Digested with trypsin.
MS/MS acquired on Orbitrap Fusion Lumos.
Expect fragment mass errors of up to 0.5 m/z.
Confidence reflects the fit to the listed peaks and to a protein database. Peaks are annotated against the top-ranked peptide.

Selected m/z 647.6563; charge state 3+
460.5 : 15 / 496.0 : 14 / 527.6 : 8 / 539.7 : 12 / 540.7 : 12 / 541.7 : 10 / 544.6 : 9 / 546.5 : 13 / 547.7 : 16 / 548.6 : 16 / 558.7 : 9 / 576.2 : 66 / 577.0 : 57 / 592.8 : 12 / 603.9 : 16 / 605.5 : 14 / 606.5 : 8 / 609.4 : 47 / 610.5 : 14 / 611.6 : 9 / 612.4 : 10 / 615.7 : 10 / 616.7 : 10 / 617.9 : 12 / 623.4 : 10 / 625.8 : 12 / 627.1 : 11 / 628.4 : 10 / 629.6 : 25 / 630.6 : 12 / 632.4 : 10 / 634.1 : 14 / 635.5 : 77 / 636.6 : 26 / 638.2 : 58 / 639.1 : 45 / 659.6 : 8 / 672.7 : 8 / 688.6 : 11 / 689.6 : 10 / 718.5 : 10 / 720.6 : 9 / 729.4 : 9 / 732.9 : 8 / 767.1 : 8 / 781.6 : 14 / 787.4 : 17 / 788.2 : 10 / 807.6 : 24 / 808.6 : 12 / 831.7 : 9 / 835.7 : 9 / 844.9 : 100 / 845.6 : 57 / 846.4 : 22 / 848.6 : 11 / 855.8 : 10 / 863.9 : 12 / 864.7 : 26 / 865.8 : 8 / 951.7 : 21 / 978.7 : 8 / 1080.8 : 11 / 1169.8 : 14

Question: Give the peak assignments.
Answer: b8(2+) = 460.5, b9(2+) = 496.0, b10(2+) = 539.7, b5 = 546.5, y5-18 = 605.5, y5 = 623.4, b6 = 659.6, y6 = 720.6, y14(2+) = 767.1, y7 = 807.6, y7 iso1 = 808.6, b16(2+) = 848.6, y8 = 864.7, y8 iso1 = 865.8, y9 = 951.7, y11 = 1169.8

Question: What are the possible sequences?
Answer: HVGDHIIFASGSPFDDVK
Estimated probability: 0.99

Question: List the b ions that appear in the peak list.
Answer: b5, b6, b8, b9, b10 and b16.

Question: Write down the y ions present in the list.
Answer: y5, y6, y7, y8, y9, y11 and y14.

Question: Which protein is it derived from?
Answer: Malic enzyme (SELMODRAFT_176472, D8S353), residues 474 to 491.